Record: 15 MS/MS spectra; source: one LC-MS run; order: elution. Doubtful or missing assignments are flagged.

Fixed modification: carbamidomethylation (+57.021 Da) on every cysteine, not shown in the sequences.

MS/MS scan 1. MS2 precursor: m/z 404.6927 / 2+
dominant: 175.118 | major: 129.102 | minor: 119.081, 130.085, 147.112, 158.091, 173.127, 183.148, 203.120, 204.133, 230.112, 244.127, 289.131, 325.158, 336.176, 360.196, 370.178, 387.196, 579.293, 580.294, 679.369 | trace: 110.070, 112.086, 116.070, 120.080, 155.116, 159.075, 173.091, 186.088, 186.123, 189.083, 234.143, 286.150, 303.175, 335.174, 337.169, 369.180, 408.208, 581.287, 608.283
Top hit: not identified
Measured neutral mass: 807.371 Da

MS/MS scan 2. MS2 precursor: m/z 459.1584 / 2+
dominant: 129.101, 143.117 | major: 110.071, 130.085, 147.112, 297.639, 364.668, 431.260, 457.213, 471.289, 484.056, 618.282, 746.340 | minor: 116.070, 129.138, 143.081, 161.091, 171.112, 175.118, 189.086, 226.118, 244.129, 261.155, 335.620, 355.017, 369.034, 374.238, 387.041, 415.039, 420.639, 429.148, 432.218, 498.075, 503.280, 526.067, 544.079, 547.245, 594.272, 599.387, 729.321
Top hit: no reliable match
Measured neutral mass: 916.302 Da

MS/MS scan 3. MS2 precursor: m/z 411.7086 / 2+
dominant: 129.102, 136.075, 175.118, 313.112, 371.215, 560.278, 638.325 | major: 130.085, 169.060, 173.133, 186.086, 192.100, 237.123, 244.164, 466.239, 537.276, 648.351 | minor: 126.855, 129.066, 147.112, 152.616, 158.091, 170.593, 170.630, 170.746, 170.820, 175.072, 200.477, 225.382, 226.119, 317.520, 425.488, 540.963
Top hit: no reliable match
Measured neutral mass: 821.403 Da

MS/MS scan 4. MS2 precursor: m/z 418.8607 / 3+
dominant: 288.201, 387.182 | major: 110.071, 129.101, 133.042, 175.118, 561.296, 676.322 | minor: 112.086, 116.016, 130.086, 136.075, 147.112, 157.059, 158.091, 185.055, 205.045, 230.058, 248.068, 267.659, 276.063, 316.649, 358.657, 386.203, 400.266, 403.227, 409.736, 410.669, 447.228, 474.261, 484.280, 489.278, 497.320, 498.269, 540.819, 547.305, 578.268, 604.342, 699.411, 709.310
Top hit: unidentified
Measured neutral mass: 1253.560 Da

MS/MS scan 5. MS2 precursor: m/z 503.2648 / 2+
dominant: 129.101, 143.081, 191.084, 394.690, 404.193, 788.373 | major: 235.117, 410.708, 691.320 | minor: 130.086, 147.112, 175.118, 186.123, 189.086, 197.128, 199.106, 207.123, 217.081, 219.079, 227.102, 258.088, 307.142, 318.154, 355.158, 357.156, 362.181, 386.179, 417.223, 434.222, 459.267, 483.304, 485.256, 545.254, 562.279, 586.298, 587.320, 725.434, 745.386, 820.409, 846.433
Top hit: unidentified
Measured neutral mass: 1004.515 Da

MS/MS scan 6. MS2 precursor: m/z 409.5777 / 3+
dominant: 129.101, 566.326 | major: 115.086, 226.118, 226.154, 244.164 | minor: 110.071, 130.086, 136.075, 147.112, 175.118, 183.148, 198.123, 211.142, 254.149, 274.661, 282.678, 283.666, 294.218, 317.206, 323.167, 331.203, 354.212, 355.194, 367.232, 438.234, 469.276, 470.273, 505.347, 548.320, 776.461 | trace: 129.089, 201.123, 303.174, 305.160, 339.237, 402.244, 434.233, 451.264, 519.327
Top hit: PQPKPLPPQPK
Match probability: 90%
Alternatives: none close
PTMs: none
Explained intensity: 78%
Measured neutral mass: 1225.711 Da
Order not fixed by the main ion series: P1-Q2, P8-Q9
Ions assigned:
  129.10 y(1)-H2O
  130.09 y(1)-NH3
  147.11 y(1)
  183.15 int. PL-CO
  198.12 a(2)
  211.14 int. PL
  226.12 b(2)
  226.15 y(2)-H2O
  244.16 y(2)
  274.66 b(5)^2
  283.67 y(5)^2
  305.16 b(3)-H2O
  323.17 b(3)
  331.20 b(6)^2
  339.24 int. KPL
  354.21 y(3)-H2O
  355.19 y(3)-NH3
  434.23 b(4)-NH3
  451.26 b(4)
  469.28 y(4)
  548.32 b(5)
  566.33 y(5)
  776.46 y(7)

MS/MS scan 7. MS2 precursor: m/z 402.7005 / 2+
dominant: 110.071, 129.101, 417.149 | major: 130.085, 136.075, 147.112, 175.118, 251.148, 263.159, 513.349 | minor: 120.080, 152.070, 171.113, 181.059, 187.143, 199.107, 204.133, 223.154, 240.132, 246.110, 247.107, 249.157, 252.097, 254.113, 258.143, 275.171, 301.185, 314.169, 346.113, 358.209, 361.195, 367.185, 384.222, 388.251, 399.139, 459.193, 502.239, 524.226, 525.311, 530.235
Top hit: unassigned
Measured neutral mass: 803.386 Da

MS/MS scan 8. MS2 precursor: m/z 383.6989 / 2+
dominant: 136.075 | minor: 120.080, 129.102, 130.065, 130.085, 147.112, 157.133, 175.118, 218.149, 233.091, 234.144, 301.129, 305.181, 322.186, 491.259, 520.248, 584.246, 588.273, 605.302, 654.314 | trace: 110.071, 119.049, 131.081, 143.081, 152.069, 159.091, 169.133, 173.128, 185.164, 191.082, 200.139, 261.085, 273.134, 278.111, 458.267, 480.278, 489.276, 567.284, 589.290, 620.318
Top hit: no peptide assigned
Measured neutral mass: 765.383 Da

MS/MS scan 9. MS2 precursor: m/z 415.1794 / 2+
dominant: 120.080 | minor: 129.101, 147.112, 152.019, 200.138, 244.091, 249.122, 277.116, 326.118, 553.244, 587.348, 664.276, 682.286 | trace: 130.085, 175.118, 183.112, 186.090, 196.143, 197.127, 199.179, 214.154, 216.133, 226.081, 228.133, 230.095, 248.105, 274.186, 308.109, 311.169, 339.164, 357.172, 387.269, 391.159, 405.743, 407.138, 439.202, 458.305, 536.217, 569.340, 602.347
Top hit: unidentified
Measured neutral mass: 828.344 Da

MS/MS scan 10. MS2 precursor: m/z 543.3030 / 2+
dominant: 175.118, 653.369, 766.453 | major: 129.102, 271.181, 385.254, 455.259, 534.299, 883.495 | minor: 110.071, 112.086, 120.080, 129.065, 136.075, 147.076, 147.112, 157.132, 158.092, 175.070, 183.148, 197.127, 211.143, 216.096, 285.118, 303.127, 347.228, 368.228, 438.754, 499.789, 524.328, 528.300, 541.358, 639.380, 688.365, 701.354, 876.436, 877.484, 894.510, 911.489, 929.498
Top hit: unknown
Measured neutral mass: 1084.591 Da

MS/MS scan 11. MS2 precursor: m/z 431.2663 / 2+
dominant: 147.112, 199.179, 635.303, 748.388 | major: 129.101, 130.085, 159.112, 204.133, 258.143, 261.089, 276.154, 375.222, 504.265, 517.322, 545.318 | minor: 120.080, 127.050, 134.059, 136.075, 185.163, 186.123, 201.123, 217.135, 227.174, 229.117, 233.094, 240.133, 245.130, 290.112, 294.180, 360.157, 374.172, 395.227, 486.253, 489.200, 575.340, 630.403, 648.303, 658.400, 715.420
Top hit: RFQILGK
Match probability: 30%
Alternatives: other (70%)
Measured neutral mass: 860.518 Da
Ions assigned:
  120.08 immonium F
  129.10 y(1)-H2O
  130.09 y(1)-NH3
  147.11 y(1)
  186.12 y(2)-H2O
  204.13 y(2)
  517.32 a(4)
  545.32 b(4)
  630.40 a(5)
  658.40 b(5)
  715.42 b(6)

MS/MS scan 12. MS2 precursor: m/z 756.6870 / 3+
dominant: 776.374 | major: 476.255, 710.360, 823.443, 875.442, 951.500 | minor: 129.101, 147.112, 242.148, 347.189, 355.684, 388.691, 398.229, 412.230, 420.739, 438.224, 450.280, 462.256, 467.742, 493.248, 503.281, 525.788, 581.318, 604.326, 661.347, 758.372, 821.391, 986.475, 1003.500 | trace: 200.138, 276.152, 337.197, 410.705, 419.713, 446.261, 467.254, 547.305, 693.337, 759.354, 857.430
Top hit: no peptide assigned
Measured neutral mass: 2267.039 Da

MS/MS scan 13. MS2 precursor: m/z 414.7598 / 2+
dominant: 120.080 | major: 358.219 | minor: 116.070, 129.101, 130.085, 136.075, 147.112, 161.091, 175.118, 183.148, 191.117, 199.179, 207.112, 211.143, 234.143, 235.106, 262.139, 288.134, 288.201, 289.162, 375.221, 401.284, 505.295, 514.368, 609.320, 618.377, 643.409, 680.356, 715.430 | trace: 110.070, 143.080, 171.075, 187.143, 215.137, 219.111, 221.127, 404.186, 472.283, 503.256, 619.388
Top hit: LPLGTLSK
Match probability: 90%
Alternatives: none close
PTMs: none
Explained intensity: 35%
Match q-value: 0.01
From protein: mRNA cap guanine-N(7) methyltransferase (RNMT, O43148)
Position in protein: 451-458
Measured neutral mass: 827.505 Da
Order not fixed by the main ion series: G4-L6
Ions assigned:
  129.10 y(1)-H2O
  130.09 y(1)-NH3
  147.11 y(1)
  183.15 a(2)
  211.14 b(2)
  234.14 y(2)
  358.22 y(7)^2
  505.30 y(5)
  618.38 y(6)
  715.43 y(7)

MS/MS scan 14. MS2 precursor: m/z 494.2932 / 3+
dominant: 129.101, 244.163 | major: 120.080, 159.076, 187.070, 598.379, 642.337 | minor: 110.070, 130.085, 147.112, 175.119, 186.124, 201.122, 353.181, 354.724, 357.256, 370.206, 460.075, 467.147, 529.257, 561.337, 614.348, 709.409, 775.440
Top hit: DAVKDLLQQLLPK
Match probability: 98%
Alternatives: none close
PTMs: none
Explained intensity: 61%
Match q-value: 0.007
From protein: General transcription factor IIH subunit 1 (GTF2H1, P32780)
Position in protein: 90-102
Measured neutral mass: 1479.858 Da
Order not fixed by the main ion series: D1-A2, V3-D5, L7-L11
Ions assigned:
  129.10 y(1)-H2O
  130.09 y(1)-NH3
  147.11 y(1)
  159.08 a(2)
  187.07 b(2)
  244.16 y(2)
  370.21 int. LQQ
  529.26 b(5)
  614.35 a(6)
  642.34 b(6)

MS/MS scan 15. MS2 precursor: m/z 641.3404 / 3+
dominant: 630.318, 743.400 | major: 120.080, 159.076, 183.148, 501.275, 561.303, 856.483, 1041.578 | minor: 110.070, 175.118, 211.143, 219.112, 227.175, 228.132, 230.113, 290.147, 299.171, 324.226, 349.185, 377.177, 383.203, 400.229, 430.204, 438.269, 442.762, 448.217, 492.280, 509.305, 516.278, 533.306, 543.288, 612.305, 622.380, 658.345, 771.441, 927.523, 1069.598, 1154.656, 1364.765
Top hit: none found
Measured neutral mass: 1920.999 Da

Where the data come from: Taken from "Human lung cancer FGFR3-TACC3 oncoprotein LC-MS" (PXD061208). Organism: Homo sapiens. Conditions of this sample: strain: A549; material: cell lysate immunoprecipitate; extract: anti-FLAG immunoprecipitation. Proteins were proteolysed with trypsin. Acquisition details: instrument Orbitrap Exploris 480, fragmentation HCD.